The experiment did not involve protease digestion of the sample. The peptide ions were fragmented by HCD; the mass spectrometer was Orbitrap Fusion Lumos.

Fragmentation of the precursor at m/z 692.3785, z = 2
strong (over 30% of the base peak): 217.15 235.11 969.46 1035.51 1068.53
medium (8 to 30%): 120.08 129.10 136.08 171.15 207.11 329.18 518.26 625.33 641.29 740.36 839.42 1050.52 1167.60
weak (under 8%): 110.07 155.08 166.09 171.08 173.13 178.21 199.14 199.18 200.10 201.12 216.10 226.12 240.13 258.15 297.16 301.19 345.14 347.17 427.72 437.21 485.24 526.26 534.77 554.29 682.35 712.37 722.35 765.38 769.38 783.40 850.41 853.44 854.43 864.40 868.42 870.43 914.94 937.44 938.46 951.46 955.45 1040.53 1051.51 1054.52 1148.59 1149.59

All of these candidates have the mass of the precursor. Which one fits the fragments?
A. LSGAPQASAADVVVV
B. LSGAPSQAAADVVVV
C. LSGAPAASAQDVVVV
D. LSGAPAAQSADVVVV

Which one? A, LSGAPQASAADVVVV. Count the b and y ions that match: 12 for A, 10 for B, 8 for C and 9 for D.

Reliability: 99%
Fragment assignments: 217.15 = y2 | 201.12 = b2 | 258.15 = b3 | 329.18 = b4 | 554.29 = b6 | 625.33 = b7 | 712.37 = b8 | 783.40 = b9 | 854.43 = b10 | 969.46 = b11 | 1068.53 = b12 | 1167.60 = b13 | 199.14 = y2-H2O | 240.13 = b3-H2O | 765.38 = b9-H2O | 951.46 = b11-H2O | 1050.52 = b12-H2O | 1051.51 = b12-NH3 | 1149.59 = b13-H2O | 173.13 = a2 | 301.19 = a4 | 1040.53 = a12 | 216.10 = internal SGA | 226.12 = internal GAP | 297.16 = internal APQ | 345.14 = internal SAAD | 526.26 = internal PQASAA